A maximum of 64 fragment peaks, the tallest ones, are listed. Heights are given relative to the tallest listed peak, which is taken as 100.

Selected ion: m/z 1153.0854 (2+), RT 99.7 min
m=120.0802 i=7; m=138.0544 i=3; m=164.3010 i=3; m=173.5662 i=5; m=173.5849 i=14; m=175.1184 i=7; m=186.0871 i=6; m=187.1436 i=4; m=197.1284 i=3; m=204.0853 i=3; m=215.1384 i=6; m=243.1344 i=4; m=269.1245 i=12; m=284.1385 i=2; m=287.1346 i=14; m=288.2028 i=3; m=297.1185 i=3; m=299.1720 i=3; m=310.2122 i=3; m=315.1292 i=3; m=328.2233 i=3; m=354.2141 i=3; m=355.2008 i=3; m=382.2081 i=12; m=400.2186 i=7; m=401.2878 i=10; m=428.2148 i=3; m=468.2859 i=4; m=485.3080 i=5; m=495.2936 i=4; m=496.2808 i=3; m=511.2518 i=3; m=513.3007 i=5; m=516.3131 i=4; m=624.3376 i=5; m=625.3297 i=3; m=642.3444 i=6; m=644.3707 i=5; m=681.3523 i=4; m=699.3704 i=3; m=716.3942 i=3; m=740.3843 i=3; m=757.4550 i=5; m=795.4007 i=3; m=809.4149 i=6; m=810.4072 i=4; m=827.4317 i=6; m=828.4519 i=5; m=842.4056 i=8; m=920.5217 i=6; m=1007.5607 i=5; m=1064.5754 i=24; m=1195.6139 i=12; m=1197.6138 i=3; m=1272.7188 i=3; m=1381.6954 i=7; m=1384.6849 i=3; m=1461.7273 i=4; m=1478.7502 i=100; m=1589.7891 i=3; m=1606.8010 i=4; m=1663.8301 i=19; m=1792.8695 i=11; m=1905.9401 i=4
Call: GQTLLEGQPWMGSYLQDLLR
Estimated confidence: 99%
Mods: none | Formula: C103H161N27O31S | Theoretical neutral mass: 2304.1573 Da | Backbone bonds with an ion: 18 of 19 | Taxon: Mus musculus | Observed mass: 2304.156 Da
Interpreted peaks:
175.1184 y1
186.0871 b2
187.1436 internal TL-CO
197.1284 internal TL-H2O
215.1384 internal TL
243.1344 internal LE
269.1245 b3-H2O
284.1385 internal PW
287.1346 b3
288.2028 y2
297.1185 internal EGQ-H2O
310.2122 internal TLL-H2O
315.1292 internal EGQ
328.2233 internal TLL
382.2081 b4-H2O
400.2186 b4
401.2878 y3
428.2148 internal LEGQ
485.3080 a5
495.2936 b5-H2O
496.2808 b5-NH3
513.3007 b5
516.3131 y4
624.3376 b6-H2O
642.3444 b6
644.3707 y5
681.3523 b7-H2O
699.3704 b7
757.4550 y6
795.4007 y13-NH3++
809.4149 b8-H2O
810.4072 b8-NH3
827.4317 b8
920.5217 y7
1007.5607 y8
1064.5754 y9
1195.6139 y10
1381.6954 y11
1461.7273 y12-NH3
1478.7502 y12
1589.7891 y13-NH3
1606.8010 y13
1663.8301 y14
1792.8695 y15
1905.9401 y16

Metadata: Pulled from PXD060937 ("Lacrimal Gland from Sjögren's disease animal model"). Species: Mus musculus. Experimental condition: material: lacrimal gland; strain: NOR/LtJ (NOD-derived); health: Sjögren's disease model (dry eye); time: 38 weeks of age; extract: urea lysate, S-Trap tryptic digest. Digestion of the proteins employed trypsin. Recorded with HCD fragmentation (instrument: Orbitrap Fusion ETD).